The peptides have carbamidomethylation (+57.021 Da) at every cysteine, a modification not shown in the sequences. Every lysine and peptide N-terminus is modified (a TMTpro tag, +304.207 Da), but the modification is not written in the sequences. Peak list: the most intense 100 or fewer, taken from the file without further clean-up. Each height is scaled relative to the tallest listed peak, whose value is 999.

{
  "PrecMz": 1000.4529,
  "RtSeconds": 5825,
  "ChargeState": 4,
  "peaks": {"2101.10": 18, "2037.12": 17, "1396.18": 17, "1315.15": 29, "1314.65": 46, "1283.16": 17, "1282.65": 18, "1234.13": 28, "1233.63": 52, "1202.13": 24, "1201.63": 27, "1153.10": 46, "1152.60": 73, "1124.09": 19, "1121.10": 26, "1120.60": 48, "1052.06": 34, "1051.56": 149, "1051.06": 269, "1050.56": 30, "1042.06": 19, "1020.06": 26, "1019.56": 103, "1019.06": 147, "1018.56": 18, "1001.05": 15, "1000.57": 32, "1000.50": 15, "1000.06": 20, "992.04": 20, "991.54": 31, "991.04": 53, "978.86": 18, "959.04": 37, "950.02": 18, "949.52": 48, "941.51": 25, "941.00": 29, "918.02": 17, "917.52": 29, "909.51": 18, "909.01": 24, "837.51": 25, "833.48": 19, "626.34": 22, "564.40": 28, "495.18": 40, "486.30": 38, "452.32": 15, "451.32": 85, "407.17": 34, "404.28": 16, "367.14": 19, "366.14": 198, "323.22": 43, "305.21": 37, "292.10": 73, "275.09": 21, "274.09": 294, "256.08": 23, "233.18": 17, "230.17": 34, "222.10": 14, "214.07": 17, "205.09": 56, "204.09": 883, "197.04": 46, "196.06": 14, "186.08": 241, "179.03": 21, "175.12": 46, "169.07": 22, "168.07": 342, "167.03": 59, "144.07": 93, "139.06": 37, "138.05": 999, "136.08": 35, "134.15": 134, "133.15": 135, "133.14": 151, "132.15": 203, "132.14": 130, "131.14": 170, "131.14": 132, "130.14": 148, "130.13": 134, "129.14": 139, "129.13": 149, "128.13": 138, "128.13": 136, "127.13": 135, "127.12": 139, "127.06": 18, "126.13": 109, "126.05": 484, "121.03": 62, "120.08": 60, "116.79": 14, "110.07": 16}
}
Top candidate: M(ox)IEN(HexNAc5Hex4Fuc1NeuAc1)GSLSFLPTLR, 90%
Elemental formula: C159[13C]7H273N25[15N]2O82S
Precursor mass error: -2.3 ppm
Intensity explained: 74%
Bonds covered: 3 of 13
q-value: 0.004
Observed mass: 3997.782 Da
Order taken from the database: M1-L7, S8-L10, P11-L13
Fragment assignments:
- y(1)+, 175.12
- y(4)+, 486.30
- y(7)+, 833.48
- ox HexNAc fragment, 138.05
- ox HexNAc fragment, 144.07
- ox HexNAc-2H2O, 168.07
- ox HexNAc-H2O, 186.08
- ox HexNAc, 204.09
- ox NeuAc-H2O, 274.09
- ox NeuAc, 292.10
- ox HexHexNAc, 366.14
- Y0++, 949.52
- Y1++, 1051.06
- Y1+Fuc++, 1124.09
- Y3++, 1233.63
- Y4++, 1314.65
- Y1+, 2101.10
- imm(F), 120.08
- intact tag, 305.21
- tag reporter, 126.13
- tag reporter, 127.12
- tag reporter, 127.13
- tag reporter, 128.13
- tag reporter, 128.13
- tag reporter, 129.13
- tag reporter, 129.14
- tag reporter, 130.13
- tag reporter, 130.14
- tag reporter, 131.14
- tag reporter, 131.14
- tag reporter, 132.14
- tag reporter, 132.15
- tag reporter, 133.14
- tag reporter, 133.15
- tag reporter, 134.15
- ox HexNAc fragment 13C, 139.06
- ox HexNAc-2H2O 13C, 169.07
- ox HexNAc 13C, 205.09
- ox NeuAc-H2O 13C, 275.09
- ox HexHexNAc 13C, 367.14
- Y0++ 13C, 950.02
- Y1++ 13C, 1051.56
- Y1++ 13C2, 1052.06
- Y3++ 13C, 1234.13
- Y4++ 13C, 1315.15

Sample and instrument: The material is from Homo sapiens. The proteins had been digested by trypsin. Fragment spectra were generated by HCD and measured on Orbitrap Exploris 480.